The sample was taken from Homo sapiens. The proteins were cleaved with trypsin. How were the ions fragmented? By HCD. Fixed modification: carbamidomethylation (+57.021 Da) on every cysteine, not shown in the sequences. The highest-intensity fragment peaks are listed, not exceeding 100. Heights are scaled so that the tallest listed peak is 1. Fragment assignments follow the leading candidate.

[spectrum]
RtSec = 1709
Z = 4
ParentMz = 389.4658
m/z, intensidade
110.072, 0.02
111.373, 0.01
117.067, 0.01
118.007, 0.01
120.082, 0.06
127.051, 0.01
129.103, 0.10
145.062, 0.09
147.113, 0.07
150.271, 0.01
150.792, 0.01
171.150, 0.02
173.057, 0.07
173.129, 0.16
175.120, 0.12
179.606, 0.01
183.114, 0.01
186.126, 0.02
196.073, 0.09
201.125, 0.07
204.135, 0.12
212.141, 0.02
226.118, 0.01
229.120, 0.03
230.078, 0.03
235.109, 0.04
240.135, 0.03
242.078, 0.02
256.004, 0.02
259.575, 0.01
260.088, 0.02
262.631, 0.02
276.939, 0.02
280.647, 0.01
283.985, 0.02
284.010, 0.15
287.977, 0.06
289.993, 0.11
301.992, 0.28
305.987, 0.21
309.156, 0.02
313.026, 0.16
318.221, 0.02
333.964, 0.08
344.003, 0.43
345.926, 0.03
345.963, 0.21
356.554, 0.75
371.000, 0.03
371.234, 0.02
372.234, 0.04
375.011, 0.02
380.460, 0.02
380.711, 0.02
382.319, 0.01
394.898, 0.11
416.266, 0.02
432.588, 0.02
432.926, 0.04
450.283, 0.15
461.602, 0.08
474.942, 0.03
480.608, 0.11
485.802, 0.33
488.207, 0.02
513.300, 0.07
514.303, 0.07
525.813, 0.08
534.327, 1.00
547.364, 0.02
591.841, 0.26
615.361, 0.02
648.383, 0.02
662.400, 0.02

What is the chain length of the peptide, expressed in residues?
14 residues long.

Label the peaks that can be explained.
y1 at 175.120; y3 at 416.266; y5 at 615.361; y7^2+ at 450.283; y8^2+ at 485.802; y9^2+ at 534.327; y9^3+ at 356.554; y10^2+ at 591.841; y10^3+ at 394.898; y11^2+ at 648.383; y11^3+ at 432.588; y12^3+ at 461.602; y13^3+ at 480.608; b2 at 173.057; b3 at 260.088; b5 at 488.207; y9-NH3^2+ at 525.813; b3-H2O at 242.078; a2 at 145.062; int. SL-CO at 173.129; int. SL-H2O at 183.114; int. SL at 201.125; int. LD at 229.120; y11^3+ isotope at 432.926

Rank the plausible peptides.
N(deam)GSLDPAKRAQLQR (confidence 0.99)

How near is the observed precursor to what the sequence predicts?
The calculated m/z comes out at 389.4641, for an error of +4.3 ppm.

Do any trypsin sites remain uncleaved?
2 missed, following K8 and R9.